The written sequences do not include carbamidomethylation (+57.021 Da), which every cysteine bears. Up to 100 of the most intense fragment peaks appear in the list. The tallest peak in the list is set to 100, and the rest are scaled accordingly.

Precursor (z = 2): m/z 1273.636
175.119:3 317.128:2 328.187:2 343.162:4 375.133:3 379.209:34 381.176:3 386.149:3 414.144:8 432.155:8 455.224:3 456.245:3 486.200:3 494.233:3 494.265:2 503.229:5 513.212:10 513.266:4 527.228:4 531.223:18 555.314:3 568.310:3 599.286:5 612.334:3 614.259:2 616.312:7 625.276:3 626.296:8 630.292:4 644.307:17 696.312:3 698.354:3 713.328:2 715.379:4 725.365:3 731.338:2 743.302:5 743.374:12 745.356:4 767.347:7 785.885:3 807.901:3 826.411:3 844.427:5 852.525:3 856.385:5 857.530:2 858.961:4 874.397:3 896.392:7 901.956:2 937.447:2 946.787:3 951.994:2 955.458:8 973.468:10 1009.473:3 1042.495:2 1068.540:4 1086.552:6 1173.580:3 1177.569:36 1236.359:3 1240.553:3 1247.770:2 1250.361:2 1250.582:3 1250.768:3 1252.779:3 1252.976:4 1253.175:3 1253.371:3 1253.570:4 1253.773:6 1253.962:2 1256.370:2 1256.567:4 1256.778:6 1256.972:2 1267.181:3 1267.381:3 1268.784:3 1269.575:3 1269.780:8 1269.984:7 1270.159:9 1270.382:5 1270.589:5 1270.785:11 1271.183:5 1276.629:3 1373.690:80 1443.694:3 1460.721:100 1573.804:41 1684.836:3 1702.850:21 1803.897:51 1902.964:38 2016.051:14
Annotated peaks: 175.119 -> y1 +R, 379.209 -> y3 +GF, 494.233 -> y4 +D, 625.276 -> y5 +M, 696.312 -> y6 +A, 767.347 -> y7 +A, 896.392 -> y8 +E, 1009.473 -> y9 +I, 1177.569 -> y11 +PA, 1276.629 -> y12 +V, 1373.690 -> y13 +P, 1460.721 -> y14 +S, 1573.804 -> y15 +I, 1702.850 -> y16 +E, 1803.897 -> y17 +T, 1902.964 -> y18 +V, 951.994 -> y18++, 2016.051 -> y19 +I, 317.128 -> b4, 432.155 -> b5 +D, 531.223 -> b6 +V, 644.307 -> b7 +I, 743.374 -> b8 +V, 844.427 -> b9 +T, 973.468 -> b10 +E, 1086.552 -> b11 +I, 1173.580 -> b12 +S, 1443.694 -> y14-NH3, 1684.836 -> y16-H2O, 414.144 -> b5-H2O, 513.212 -> b6-H2O, 626.296 -> b7-H2O, 725.365 -> b8-H2O, 826.411 -> b9-H2O, 955.458 -> b10-H2O, 1068.540 -> b11-H2O, 503.229 -> a6, 616.312 -> a7, 715.379 -> a8, 328.187 -> int(DVI), 343.162 -> int(GADV), 375.133 -> int(MGAD)
Match: GMGADVIVTEISPVPAIEAAMDGFR (almost certain, 99%)
Mods: none
Elemental formula: C111H180N28O36S2
Monoisotopic mass: 2545.2556 Da
Protein: Adenosylhomocysteinase (ahcY, P74008)
Organism: Synechocystis sp.
Residues whose order the peaks leave open: G1-A4, P15-A16, G23-F24

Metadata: The sample originates from Synechocystis sp. PCC 6803 substr. GT-I. Experimental condition: strain: PCC 6803 substrain GT-I; material: cells; medium: BG-11; setting: turbidostat photobioreactor, artificial day-night light regime, 7% CO2. Digestion enzyme: trypsin. Spectra were acquired by HCD fragmentation; the instrument was Q Exactive HF.